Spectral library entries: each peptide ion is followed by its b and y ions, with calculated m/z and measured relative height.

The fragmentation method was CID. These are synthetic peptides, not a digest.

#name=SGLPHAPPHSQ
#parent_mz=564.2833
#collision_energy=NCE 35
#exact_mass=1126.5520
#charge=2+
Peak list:
[234.108, 7] = y2
[258.145, 1] = b3
[282.150, 1] = b6^2
[283.140, 1] = y5^2
[330.677, 1] = b7^2
[355.198, 1] = b4
[371.167, 9] = y3
[379.203, 1] = b8^2
[387.188, 7] = y7^2
[435.714, 100] = y8^2
[447.733, 10] = b9^2
[468.220, 8] = y4
[491.249, 19] = b10^2
[492.257, 12] = b5
[520.767, 1] = y10^2
[636.310, 19] = y6
[660.346, 2] = b7
[757.399, 1] = b8
[773.369, 6] = y7
[870.422, 12] = y8
[894.458, 13] = b9
[981.490, 2] = b10
[983.506, 1] = y9
[1040.527, 1] = y10
$$$$

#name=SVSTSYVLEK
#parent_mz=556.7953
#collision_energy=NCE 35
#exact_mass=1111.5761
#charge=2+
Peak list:
[187.108, 13] = b2
[274.140, 3] = b3
[276.155, 2] = y2
[375.187, 1] = b4
[389.239, 3] = y3
[420.229, 1] = y7^2
[462.219, 2] = b5
[463.745, 6] = y8^2
[488.308, 3] = y4
[513.279, 1] = y9^2
[625.283, 1] = b6
[651.371, 8] = y5
[724.351, 1] = b7
[738.403, 9] = y6
[837.435, 1] = b8
[839.451, 9] = y7
[926.483, 100] = y8
[966.478, 2] = b9
[1025.551, 1] = y9
$$$$

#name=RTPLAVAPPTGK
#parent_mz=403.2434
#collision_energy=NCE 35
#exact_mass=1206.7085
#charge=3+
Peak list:
[147.113, 1] = y1
[153.095, 1] = y3^2
[178.108, 1] = b3^2
[204.134, 1] = y2
[234.650, 1] = b4^2
[250.147, 11] = y5^2
[258.156, 1] = b2
[270.169, 5] = b5^2
[285.666, 16] = y6^2
[319.703, 41] = b6^2
[335.200, 19] = y7^2
[355.209, 100] = b3
[355.221, 100] = b7^2
[370.719, 4] = y8^2
[427.261, 1] = y9^2
[468.293, 4] = b4
[475.787, 1] = y10^2
[499.287, 70] = y5
[526.311, 1] = y11^2
[531.309, 1] = b11^2
[539.330, 27] = b5
[570.325, 25] = y6
[638.398, 21] = b6
[669.393, 3] = y7
[709.436, 3] = b7
[740.430, 1] = y8
[853.514, 1] = y9
[950.567, 1] = y10
$$$$

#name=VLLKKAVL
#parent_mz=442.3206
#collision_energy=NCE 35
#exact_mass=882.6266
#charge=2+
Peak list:
[132.102, 3] = y1
[213.160, 47] = b2
[215.655, 1] = y4^2
[231.170, 4] = y2
[279.702, 1] = y5^2
[302.207, 1] = y3
[326.244, 5] = b3
[327.239, 5] = b6^2
[336.244, 38] = y6^2
[376.773, 21] = b7^2
[392.786, 52] = y7^2
[430.302, 10] = y4
[454.339, 1] = b4
[558.397, 29] = y5
[582.434, 4] = b5
[653.471, 26] = b6
[671.481, 100] = y6
[752.539, 15] = b7
[784.565, 4] = y7
$$$$

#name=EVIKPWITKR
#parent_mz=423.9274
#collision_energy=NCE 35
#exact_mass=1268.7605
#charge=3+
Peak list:
[152.111, 1] = y2^2
[175.119, 4] = y1
[202.634, 10] = y3^2
[229.118, 6] = b2
[259.176, 5] = y4^2
[284.179, 2] = b5^2
[303.214, 6] = y2
[342.202, 1] = b3
[352.216, 2] = y5^2
[377.218, 1] = b6^2
[400.742, 55] = y6^2
[404.262, 41] = y3
[433.760, 1] = b7^2
[464.790, 39] = y7^2
[484.284, 1] = b8^2
[517.346, 7] = y4
[521.332, 100] = y8^2
[548.332, 1] = b9^2
[567.350, 1] = b5
[570.866, 2] = y9^2
[703.425, 1] = y5
[753.429, 1] = b6
[800.478, 6] = y6
[866.513, 1] = b7
[928.573, 1] = y7
[967.561, 1] = b8
$$$$

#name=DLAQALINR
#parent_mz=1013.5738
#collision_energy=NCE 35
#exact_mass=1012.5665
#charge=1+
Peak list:
[289.162, 1] = y2
[300.155, 1] = b3
[402.246, 1] = y3
[428.214, 1] = b4
[499.251, 6] = b5
[515.330, 2] = y4
[586.367, 3] = y5
[612.335, 7] = b6
[714.426, 2] = y6
[725.419, 3] = b7
[785.463, 3] = y7
[839.462, 1] = b8
[898.547, 100] = y8
$$$$

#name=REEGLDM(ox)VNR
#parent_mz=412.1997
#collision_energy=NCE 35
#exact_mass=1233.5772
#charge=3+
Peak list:
[145.085, 1] = y2^2
[175.119, 10] = y1
[194.619, 2] = y3^2
[208.100, 1] = b3^2
[236.611, 8] = b4^2
[268.136, 31] = y4^2
[286.151, 10] = b2
[289.162, 71] = y2
[293.153, 19] = b5^2
[325.650, 100] = y5^2
[350.667, 25] = b6^2
[382.192, 6] = y6^2
[388.230, 56] = y3
[415.194, 3] = b3
[424.184, 43] = b7^2
[472.215, 50] = b4
[473.719, 28] = b8^2
[475.224, 2] = y8^2
[530.740, 10] = b9^2
[535.266, 33] = y4
[585.299, 67] = b5
[650.293, 31] = y5
[700.326, 24] = b6
[820.398, 1] = y7
[847.361, 9] = b7
[946.430, 1] = b8
$$$$

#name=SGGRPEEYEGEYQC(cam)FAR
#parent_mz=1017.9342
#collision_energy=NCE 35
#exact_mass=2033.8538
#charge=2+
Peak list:
[358.183, 27] = b4
[393.224, 4] = y3
[438.696, 1] = b8^2
[455.236, 3] = b5
[503.217, 1] = b9^2
[531.728, 1] = b10^2
[553.255, 12] = y4
[580.245, 1] = y9^2
[584.279, 36] = b6
[596.249, 4] = b11^2
[677.781, 1] = b12^2
[681.314, 9] = y5
[713.321, 41] = b7
[741.810, 3] = b13^2
[790.820, 1] = y12^2
[821.826, 8] = b14^2
[839.346, 12] = y13^2
[844.377, 85] = y6
[876.385, 15] = b8
[895.360, 3] = b15^2
[917.397, 8] = y14^2
[930.878, 2] = b16^2
[945.907, 12] = y15^2
[973.420, 19] = y7
[974.418, 13] = y16^2
[1005.427, 51] = b9
[1030.441, 100] = y8
[1062.449, 12] = b10
[1159.484, 30] = y9
[1191.491, 68] = b11
[1322.547, 73] = y10
[1354.555, 15] = b12
[1451.590, 47] = y11
[1482.613, 21] = b13
[1580.632, 4] = y12
[1642.644, 9] = b14
[1677.685, 82] = y13
[1789.712, 4] = b15
[1833.786, 8] = y14
[1860.749, 15] = b16
$$$$

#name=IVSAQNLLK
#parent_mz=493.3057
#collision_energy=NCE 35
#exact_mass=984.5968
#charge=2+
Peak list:
[147.113, 1] = y1
[213.160, 24] = b2
[244.166, 1] = y4^2
[260.197, 3] = y2
[300.192, 4] = b3
[308.195, 1] = y5^2
[371.229, 2] = b4
[373.281, 1] = y3
[387.229, 4] = y7^2
[436.764, 15] = y8^2
[487.324, 4] = y4
[499.287, 1] = b5
[613.330, 1] = b6
[615.382, 14] = y5
[686.420, 8] = y6
[726.414, 2] = b7
[773.452, 100] = y7
[839.499, 3] = b8
[872.520, 3] = y8
$$$$

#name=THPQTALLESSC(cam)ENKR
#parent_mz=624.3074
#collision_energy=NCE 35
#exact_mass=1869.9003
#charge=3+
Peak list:
[175.119, 1] = y1
[209.132, 1] = y3^2
[232.616, 1] = b4^2
[239.114, 8] = b2
[273.653, 1] = y4^2
[283.140, 1] = b5^2
[303.214, 1] = y2
[336.167, 1] = b3
[353.669, 1] = y5^2
[375.201, 1] = b7^2
[397.185, 1] = y6^2
[417.257, 1] = y3
[431.743, 1] = b8^2
[440.701, 1] = y7^2
[464.225, 1] = b4
[496.264, 1] = b9^2
[505.222, 1] = y8^2
[546.299, 1] = y4
[561.764, 1] = y9^2
[565.273, 1] = b5
[618.306, 1] = y10^2
[636.310, 1] = b6
[653.825, 1] = y11^2
[663.311, 1] = b12^2
[704.348, 1] = y12^2
[706.330, 1] = y5
[727.833, 1] = b13^2
[749.394, 1] = b7
[768.378, 1] = y13^2
[793.362, 1] = y6
[816.904, 100] = y14^2
[848.902, 1] = b15^2
[862.478, 1] = b8
[880.394, 1] = y7
[885.434, 1] = y15^2
[991.521, 1] = b9
[1009.437, 1] = y8
[1078.553, 1] = b10
[1122.521, 1] = y9
[1165.585, 1] = b11
[1235.605, 1] = y10
[1306.642, 1] = y11
[1407.690, 1] = y12
[1454.658, 1] = b13
$$$$

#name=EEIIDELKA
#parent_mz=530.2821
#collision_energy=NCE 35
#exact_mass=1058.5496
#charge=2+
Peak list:
[218.150, 19] = y2
[259.092, 8] = b2
[288.155, 2] = y5^2
[331.234, 21] = y3
[344.697, 2] = y6^2
[372.177, 8] = b3
[401.239, 11] = y7^2
[460.277, 19] = y4
[485.261, 60] = b4
[485.758, 60] = b8^2
[575.304, 100] = y5
[600.288, 5] = b5
[688.388, 51] = y6
[729.330, 5] = b6
[801.472, 17] = y7
[842.414, 17] = b7
[930.514, 1] = y8
[970.509, 2] = b8
$$$$

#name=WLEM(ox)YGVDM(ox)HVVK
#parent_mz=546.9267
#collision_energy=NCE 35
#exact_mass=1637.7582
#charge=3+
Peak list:
[173.128, 4] = y3^2
[241.658, 1] = y4^2
[246.181, 5] = y2
[300.171, 14] = b2
[315.176, 14] = y5^2
[345.250, 3] = y3
[372.689, 11] = y6^2
[422.223, 6] = y7^2
[429.213, 4] = b3
[450.734, 17] = y8^2
[482.309, 4] = y4
[532.266, 51] = y9^2
[576.249, 3] = b4
[605.783, 18] = y10^2
[629.344, 28] = y5
[647.765, 2] = b10^2
[670.305, 100] = y11^2
[697.299, 7] = b11^2
[726.847, 83] = y12^2
[739.312, 5] = b5
[744.371, 26] = y6
[746.834, 19] = b12^2
[796.333, 6] = b6
[843.439, 6] = y7
[895.402, 2] = b7
[900.461, 5] = y8
[1010.429, 2] = b8
[1063.524, 5] = y9
[1157.464, 1] = b9
[1210.559, 1] = y10
[1294.523, 1] = b10
[1339.602, 1] = y11
[1393.592, 1] = b11
$$$$